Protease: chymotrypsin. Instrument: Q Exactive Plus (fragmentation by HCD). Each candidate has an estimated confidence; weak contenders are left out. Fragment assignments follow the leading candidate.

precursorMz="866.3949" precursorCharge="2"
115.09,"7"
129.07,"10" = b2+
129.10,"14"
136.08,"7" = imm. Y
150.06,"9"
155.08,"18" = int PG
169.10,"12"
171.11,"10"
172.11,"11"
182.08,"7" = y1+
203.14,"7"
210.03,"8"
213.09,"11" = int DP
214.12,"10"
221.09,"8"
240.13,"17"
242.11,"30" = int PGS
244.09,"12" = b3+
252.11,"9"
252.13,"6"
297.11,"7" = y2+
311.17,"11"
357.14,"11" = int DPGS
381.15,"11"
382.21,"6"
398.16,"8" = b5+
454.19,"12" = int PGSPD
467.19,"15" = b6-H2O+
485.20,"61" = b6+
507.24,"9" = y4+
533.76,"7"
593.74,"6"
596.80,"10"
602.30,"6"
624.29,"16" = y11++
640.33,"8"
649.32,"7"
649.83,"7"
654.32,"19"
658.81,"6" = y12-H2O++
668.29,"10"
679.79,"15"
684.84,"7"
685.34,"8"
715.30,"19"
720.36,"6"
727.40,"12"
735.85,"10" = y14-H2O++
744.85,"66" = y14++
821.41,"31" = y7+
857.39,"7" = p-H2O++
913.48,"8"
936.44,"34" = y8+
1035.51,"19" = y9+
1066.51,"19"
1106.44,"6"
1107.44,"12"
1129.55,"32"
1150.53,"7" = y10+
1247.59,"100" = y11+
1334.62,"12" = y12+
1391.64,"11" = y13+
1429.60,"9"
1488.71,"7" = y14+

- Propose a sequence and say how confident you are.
  GADPGSPDVN[+0.9840]GRTPIDY
Posterior probability: 0.99
Alternative assignments: none

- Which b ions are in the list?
  b2, b3, b5 and b6.

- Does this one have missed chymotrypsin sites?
  None present.